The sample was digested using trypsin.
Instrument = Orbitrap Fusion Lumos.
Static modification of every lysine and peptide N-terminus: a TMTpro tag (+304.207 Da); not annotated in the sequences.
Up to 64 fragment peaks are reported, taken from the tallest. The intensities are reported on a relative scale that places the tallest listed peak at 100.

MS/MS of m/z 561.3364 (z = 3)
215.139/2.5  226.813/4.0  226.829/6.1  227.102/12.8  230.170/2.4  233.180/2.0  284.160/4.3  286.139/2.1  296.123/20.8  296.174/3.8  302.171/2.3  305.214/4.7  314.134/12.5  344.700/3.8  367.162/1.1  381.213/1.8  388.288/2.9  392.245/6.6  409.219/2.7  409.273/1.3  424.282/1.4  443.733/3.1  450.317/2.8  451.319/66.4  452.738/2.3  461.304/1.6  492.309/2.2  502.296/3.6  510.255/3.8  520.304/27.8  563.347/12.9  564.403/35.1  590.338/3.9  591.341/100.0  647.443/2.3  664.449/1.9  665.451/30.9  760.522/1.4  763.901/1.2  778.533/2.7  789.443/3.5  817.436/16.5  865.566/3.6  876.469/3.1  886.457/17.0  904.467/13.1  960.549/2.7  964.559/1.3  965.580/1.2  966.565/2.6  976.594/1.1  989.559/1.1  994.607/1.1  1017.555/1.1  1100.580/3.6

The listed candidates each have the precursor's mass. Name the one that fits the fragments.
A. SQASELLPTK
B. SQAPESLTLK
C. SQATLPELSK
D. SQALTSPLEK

Answer: B

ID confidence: 0.99
Assigned peaks: internal-LT 215.139; internal-PE 227.102; internal-SLT-18 284.160; internal-PES-18 296.123; internal-SLT 302.171; cleaved tag 305.214; internal-PES 314.134; b1 392.245; y5-18(2+) 424.282; y1 451.319; a2 492.309; b2-18 502.296; b2 520.304; a3 563.347; y2 564.403; b3 591.341; y3-18 647.443; y3 665.451; y4-18 760.522; y4 778.533; a5 789.443; b5 817.436; y5 865.566; a6 876.469; b6-18 886.457; b6 904.467; y6-18 976.594; a7 989.559; y6 994.607; b7 1017.555; b8-18 1100.580